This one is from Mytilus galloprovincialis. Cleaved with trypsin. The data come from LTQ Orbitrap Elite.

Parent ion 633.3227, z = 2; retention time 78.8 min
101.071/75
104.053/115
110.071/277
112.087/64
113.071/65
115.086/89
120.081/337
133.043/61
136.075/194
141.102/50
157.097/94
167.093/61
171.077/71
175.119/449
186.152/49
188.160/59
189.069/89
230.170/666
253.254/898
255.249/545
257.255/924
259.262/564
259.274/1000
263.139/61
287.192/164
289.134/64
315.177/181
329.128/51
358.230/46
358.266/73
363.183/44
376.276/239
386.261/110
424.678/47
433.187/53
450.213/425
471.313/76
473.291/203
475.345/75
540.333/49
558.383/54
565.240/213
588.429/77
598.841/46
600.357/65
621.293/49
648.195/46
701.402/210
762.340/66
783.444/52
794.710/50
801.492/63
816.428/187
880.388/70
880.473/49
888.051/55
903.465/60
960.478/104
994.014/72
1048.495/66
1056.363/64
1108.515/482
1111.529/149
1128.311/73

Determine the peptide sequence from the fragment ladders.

Precursor record: m/z 633.3227 | charge 2+ | neutral mass 1264.631 Da.

From a start of water plus a proton (19.018), the y ions read from the C-terminal end:
y1 175.119: +156.101 = R
y3 363.183: +188.064 = a gap that fits G + M, or S + T (order open)
y4 450.213: +87.030 = S
y5 565.240: +115.027 = D
y 880.388: +315.148 = a stretch of undetermined residues
Delta (MH+ - last y): 385.25 = a gap that fits R, or G + V, after taking off the terminal +229.16 (order open)

The b ions, taken from the N-terminus, build up from a proton (1.007):
b1 287.192: +286.185 = G with the terminal +229.16
b2 386.261: +99.069 = V
b3 473.291: +87.030 = S
b5 701.402: +228.111 = a gap that fits D + L/I, or E + V, or M + P (order open)
b6 816.428: +115.026 = D
b7 903.465: +87.037 = S
b8 960.478: +57.013 = G
Gap between the last b ion and the whole peptide (MH+, less water): 287.15 = a gap that fits M + R (order open)

Across the two ladders, b 960.478 to the complement of y 175.119: 131.05 = M

These steps get as far as [TMT6plex]-GVS[gap 228.111]DSGMR, leaving the gaps open.

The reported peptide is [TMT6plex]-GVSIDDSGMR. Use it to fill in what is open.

Gap 228.111 -> ID (228.111)
Total: 1264.628 Da calculated, 1264.631 Da from the precursor.

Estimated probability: 99%
Marked peaks: 104.053: M immonium, 112.087: R-17 immonium, 175.119: y1, 230.170: intact tag, 287.192: b1, 289.134: y2-17, 358.266: a2, 363.183: y3, 386.261: b2, 433.187: y4-17, 450.213: y4, 473.291: b3, 565.240: y5, 701.402: b5, 816.428: b6, 880.388: y8, 903.465: b7, 960.478: b8